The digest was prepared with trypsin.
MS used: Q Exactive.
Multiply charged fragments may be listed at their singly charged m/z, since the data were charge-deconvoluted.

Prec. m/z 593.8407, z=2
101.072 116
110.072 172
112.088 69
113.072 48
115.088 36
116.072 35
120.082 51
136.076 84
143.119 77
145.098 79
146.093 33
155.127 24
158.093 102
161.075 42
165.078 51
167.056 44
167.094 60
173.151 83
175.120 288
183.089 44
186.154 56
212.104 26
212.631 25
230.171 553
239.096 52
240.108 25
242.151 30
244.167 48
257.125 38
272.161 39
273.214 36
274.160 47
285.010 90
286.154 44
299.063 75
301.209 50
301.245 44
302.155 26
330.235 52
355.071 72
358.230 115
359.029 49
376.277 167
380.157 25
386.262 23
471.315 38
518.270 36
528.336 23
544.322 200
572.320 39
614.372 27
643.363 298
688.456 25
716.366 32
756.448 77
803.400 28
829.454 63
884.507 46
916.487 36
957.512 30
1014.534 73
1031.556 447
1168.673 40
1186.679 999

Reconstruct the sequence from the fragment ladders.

Given a precursor m/z of 593.8407 and a charge of 2+, the neutral mass equals 1185.667 Da.

y ladder as read from the C-terminus, with water plus a proton (19.018) as the base:
y1 175.120: +156.102 = R
y? 544.322: +369.202 = a gap, not read here
y? 716.366: +172.044 = a gap, perhaps D + G
y? 829.454: +113.088 = L/I
Intact peptide (MH+) less the final y ion: 357.22 = Q with the terminal +229.16

Starting from a proton (1.007), the b series reads from the N-terminus:
b1 358.230: +357.223 = Q with the terminal +229.16
b2 471.315: +113.085 = L/I
b3 528.336: +57.021 = G
b4 643.363: +115.027 = D
b5 756.448: +113.085 = L/I
b6 884.507: +128.059 = Q
What is left from the last b ion to MH+ less water: 284.16 = a gap, perhaps Q + R

b 884.507 plus y 175.120 differs from the neutral mass plus two protons by 128.05 = Q

It matches [+229.1629]-QLGDIQQR, which is 1185.667 Da by calculation. These steps cannot tell L from I.

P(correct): 99%
Peak annotations: Q immonium 101.07, R-NH3 immonium 112.09, y1-NH3 158.09, y1 175.12, whole tag 230.17, y2-NH3 286.15, a1 330.24, b1 358.23, b2 471.32, b3 528.34, y4 544.32, b4 643.36, y6 716.37, b5 756.45, y7 829.45, b6 884.51, parent 1186.68